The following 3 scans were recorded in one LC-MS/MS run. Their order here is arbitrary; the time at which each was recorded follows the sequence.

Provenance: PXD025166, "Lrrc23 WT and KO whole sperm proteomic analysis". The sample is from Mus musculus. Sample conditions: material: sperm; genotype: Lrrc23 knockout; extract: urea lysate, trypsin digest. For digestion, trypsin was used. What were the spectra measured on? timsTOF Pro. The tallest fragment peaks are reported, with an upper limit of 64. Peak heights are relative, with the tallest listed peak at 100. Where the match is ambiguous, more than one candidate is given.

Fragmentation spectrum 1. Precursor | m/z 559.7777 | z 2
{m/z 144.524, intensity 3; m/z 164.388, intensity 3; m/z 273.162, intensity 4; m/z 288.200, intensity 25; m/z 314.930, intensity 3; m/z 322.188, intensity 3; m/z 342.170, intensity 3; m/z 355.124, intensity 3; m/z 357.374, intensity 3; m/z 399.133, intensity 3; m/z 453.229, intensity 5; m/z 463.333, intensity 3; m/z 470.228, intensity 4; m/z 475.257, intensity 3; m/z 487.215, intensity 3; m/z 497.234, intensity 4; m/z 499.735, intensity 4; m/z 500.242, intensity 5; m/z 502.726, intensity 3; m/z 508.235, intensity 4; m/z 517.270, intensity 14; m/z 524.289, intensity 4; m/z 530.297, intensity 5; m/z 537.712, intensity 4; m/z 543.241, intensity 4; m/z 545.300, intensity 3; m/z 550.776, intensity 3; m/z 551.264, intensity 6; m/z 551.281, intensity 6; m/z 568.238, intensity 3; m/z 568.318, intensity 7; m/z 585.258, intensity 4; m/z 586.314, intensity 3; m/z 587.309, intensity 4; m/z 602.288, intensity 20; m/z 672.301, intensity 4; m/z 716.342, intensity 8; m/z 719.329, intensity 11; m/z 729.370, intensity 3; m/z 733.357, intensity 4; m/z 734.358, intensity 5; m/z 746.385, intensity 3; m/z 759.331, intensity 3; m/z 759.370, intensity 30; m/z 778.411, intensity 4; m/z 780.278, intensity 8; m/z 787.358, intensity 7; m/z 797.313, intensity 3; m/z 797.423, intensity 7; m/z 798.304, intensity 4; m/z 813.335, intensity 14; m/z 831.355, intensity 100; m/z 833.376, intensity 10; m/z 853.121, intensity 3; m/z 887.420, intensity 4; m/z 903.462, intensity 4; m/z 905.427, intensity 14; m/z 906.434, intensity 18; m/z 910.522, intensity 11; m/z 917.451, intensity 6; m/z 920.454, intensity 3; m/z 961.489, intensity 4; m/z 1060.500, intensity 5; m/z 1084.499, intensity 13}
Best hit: (+57.02)-RSVSDNDIR
Probability: 85%
Other candidates: another sequence or form (15%)
Fragment ions:
| m/z | ion |
|---|---|
| 273.162 | a2+ |
| 288.200 | y2+ |
| 470.228 | b4-NH3+ |
| 500.242 | y4-NH3+ |
| 517.270 | y4+ |
| 550.776 | prec-H2O++ |
| 551.264 | prec-NH3++ |
| 585.258 | b5-NH3+ |
| 602.288 | b5+ |
| 719.329 | y6+ |
| 813.335 | b7-H2O+ |
| 831.355 | b7+ |
| 887.420 | y8-H2O+ |
| 905.427 | y8+ |
RT (min): 2.7

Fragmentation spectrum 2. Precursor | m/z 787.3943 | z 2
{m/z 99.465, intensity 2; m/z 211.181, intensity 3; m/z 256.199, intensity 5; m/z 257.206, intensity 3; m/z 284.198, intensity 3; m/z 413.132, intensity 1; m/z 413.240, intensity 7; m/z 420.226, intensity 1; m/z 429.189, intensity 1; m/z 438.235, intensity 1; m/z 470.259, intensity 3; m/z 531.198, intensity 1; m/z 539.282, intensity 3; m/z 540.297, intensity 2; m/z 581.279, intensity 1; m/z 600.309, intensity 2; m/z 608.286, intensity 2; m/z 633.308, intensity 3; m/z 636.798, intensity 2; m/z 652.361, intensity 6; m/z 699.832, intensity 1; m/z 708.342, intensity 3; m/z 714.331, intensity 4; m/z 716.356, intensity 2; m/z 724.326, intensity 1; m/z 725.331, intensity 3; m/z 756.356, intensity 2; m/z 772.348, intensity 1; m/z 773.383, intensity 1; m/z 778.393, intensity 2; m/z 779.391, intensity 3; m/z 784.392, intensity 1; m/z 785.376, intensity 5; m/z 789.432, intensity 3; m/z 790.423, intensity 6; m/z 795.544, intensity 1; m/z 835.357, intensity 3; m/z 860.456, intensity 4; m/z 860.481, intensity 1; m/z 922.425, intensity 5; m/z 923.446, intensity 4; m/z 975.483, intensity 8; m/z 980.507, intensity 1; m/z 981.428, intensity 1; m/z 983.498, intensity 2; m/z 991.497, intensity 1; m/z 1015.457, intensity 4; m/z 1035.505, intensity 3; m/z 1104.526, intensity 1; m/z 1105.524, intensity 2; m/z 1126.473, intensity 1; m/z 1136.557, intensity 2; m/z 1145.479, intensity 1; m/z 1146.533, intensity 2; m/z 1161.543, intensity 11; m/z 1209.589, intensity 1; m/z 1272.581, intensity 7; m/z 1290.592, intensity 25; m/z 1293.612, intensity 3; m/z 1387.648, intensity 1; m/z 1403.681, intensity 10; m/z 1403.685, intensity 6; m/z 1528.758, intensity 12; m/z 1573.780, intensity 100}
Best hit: (+57.02)-LLEGEDAHLTQYK
Probability: 85%
Other candidates: another sequence or form (15%)
Fragment ions:
| m/z | ion |
|---|---|
| 256.199 | a2+ |
| 284.198 | b2+ |
| 413.240 | b3+ |
| 420.226 | y3-H2O+ |
| 438.235 | y3+ |
| 470.259 | b4+ |
| 539.282 | y4+ |
| 581.279 | y10++ |
| 636.798 | y11-H2O++ |
| 652.361 | y5+ |
| 714.331 | b6+ |
| 778.393 | prec-H2O++ |
| 785.376 | b7+ |
| 789.432 | y6+ |
| 860.456 | y7+ |
| 922.425 | b8+ |
| 975.483 | y8+ |
| 1035.505 | b9+ |
| 1104.526 | y9+ |
| 1136.557 | b10+ |
| 1161.543 | y10+ |
| 1272.581 | y11-H2O+ |
| 1290.592 | y11+ |
| 1403.681 | y12+ |
| 1573.780 | prec+ |
RT (min): 7.5

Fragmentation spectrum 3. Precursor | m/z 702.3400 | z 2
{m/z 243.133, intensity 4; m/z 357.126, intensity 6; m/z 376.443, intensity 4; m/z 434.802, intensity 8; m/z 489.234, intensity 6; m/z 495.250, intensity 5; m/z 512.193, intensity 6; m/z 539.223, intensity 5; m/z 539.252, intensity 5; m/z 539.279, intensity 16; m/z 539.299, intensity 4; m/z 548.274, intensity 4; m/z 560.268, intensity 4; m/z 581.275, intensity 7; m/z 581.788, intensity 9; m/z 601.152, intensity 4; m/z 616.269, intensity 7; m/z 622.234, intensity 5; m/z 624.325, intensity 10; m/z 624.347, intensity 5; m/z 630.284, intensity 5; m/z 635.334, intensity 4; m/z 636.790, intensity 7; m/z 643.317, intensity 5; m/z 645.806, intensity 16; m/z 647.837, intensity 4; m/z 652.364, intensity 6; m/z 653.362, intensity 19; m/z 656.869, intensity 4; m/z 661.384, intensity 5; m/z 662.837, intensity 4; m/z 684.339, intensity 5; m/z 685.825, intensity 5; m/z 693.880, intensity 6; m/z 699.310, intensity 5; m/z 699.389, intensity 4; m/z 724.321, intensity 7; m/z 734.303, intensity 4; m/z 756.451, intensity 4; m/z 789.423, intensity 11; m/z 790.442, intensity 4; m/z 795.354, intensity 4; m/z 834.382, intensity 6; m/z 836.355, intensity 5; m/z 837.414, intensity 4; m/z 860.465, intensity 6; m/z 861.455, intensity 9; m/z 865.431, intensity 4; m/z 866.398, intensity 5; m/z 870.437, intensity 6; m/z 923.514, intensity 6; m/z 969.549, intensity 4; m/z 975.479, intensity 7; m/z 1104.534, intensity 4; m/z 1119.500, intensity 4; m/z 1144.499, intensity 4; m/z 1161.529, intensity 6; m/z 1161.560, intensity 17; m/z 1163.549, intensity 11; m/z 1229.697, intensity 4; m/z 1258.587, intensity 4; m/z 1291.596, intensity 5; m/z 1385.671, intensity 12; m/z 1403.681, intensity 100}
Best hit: LEGEDAHLTQYK
Probability: 99%
Fragment ions:
| m/z | ion |
|---|---|
| 243.133 | b2+ |
| 539.252 | b10-NH3++ |
| 539.279 | y4+ |
| 581.275 | y10++ |
| 635.334 | y5-NH3+ |
| 636.790 | y11-H2O++ |
| 645.806 | y11++ |
| 652.364 | y5+ |
| 734.303 | b7-H2O+ |
| 789.423 | y6+ |
| 860.465 | y7+ |
| 975.479 | y8+ |
| 1104.534 | y9+ |
| 1161.560 | y10+ |
| 1403.681 | prec+ |
RT (min): 7.6